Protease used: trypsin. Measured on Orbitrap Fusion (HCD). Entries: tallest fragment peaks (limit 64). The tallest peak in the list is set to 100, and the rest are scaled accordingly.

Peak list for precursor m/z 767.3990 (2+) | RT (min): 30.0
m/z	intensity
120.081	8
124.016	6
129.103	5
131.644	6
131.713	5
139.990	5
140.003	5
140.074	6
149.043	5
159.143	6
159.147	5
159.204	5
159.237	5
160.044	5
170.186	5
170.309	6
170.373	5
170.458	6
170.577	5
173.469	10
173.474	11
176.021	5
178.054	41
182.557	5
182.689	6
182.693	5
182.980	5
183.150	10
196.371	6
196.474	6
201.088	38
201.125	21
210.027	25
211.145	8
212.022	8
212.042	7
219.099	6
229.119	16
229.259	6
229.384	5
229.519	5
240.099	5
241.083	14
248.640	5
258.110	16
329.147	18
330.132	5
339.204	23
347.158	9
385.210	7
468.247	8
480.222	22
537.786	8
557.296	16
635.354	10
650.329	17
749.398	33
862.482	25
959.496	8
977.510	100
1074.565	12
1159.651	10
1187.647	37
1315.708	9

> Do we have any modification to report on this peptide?
No, none to report.

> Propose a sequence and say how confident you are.
DIVGIHNLDPLQEA
ID confidence: high

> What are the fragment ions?
183.150 [int PL-CO], 201.088 [y2-H2O], 201.125 [a2], 211.145 [int PL], 219.099 [y2], 229.119 [b2], 240.099 [int QE-H2O], 258.110 [int QE], 329.147 [y3-H2O], 330.132 [y3-NH3], 339.204 [int PLQ], 347.158 [y3], 385.210 [b4], 468.247 [int PLQE], 480.222 [int HNLD], 537.786 [b10²⁺], 557.296 [y5], 635.354 [b6], 749.398 [b7], 862.482 [b8], 959.496 [b9-H2O], 977.510 [b9], 1074.565 [b10], 1159.651 [a11], 1187.647 [b11], 1315.708 [b12]

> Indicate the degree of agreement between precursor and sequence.
That is an error of 0.0 ppm, since the calculated m/z is 767.3990.